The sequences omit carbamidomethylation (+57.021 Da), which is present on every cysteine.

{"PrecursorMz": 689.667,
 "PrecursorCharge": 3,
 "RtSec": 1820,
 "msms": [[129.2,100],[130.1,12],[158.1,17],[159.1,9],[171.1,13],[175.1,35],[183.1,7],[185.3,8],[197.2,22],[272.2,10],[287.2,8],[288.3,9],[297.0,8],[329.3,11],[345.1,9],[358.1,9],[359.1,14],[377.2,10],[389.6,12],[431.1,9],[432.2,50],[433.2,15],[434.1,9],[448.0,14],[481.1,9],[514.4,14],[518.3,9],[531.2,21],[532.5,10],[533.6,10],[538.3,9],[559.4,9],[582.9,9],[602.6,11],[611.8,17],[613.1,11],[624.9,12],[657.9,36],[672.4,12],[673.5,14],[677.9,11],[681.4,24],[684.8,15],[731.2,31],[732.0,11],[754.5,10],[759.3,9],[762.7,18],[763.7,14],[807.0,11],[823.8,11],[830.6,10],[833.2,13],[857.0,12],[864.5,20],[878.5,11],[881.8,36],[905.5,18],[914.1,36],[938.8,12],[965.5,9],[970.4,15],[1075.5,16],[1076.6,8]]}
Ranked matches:
1. SSLDDGGWDITSLTTETIR (90%)
PTMs: none
Formula: C87H139N23O35
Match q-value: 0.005
Organism: Mycolicibacterium smegmatis
Fragment matches: [(518.3, "y4"), (158.1, "y1-NH3 or b2-NH3"), (175.1, "y1 or b2"), (288.3, "y2 or b3"), (833.2, "y15++ or y7")]

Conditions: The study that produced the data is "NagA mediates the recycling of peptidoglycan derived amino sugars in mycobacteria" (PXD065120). This one is from Mycolicibacterium smegmatis. The digestion used trypsin. Instrument for these spectra: Orbitrap Fusion. Fragment masses are of low resolution, good to about 0.5 m/z.